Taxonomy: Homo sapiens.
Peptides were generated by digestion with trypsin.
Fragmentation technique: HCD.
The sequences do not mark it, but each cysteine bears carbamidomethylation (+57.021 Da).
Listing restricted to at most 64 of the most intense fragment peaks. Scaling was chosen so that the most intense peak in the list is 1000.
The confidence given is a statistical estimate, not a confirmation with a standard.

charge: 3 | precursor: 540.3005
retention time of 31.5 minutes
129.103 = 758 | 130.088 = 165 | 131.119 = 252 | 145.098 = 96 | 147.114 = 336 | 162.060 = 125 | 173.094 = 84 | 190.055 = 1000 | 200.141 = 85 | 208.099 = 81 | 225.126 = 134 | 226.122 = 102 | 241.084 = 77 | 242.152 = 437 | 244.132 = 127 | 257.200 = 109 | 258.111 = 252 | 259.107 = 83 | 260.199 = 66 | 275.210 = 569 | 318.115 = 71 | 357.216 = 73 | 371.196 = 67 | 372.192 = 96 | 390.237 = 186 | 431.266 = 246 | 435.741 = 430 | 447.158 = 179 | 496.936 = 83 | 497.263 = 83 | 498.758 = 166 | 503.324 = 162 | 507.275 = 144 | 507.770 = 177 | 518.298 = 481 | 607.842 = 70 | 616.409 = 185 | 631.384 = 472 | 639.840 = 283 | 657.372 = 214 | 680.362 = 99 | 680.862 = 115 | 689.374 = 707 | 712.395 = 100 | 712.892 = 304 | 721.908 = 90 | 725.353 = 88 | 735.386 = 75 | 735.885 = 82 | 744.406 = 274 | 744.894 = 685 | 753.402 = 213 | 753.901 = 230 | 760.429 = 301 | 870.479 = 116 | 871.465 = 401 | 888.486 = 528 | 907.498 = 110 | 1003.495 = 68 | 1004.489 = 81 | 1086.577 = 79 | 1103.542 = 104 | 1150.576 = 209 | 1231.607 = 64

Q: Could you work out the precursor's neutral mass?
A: Multiplying (m/z − 1.00728) by 3 gives a neutral mass of 1617.880 Da.

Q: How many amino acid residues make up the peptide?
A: 13 residues in total.

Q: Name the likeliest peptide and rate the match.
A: IQVKEM[+15.9949]EELLDKK
Chance of being right: 99%

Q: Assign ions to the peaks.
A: y(1)-H2O (129.103), y(1)-NH3 (130.088), y(1) (147.114), b(2)-NH3 (225.126), b(2) (242.152), y(2)-H2O (257.200), y(2) (275.210), int VKE (357.216), y(3) (390.237), y(4) (503.324), y(10)-CH4SO++ (607.842), y(5) (616.409), y(10)++ (639.840), y(11)-CH4SO++ (657.372), y(11)-H2O++ (680.362), y(11)-NH3++ (680.862), y(11)++ (689.374), y(12)-H2O++ (744.406), y(12)-NH3++ (744.894), y(12)++ (753.402), y(12)++ isotope (753.901), y(9)-CH4SO (1086.577), y(9) (1150.576)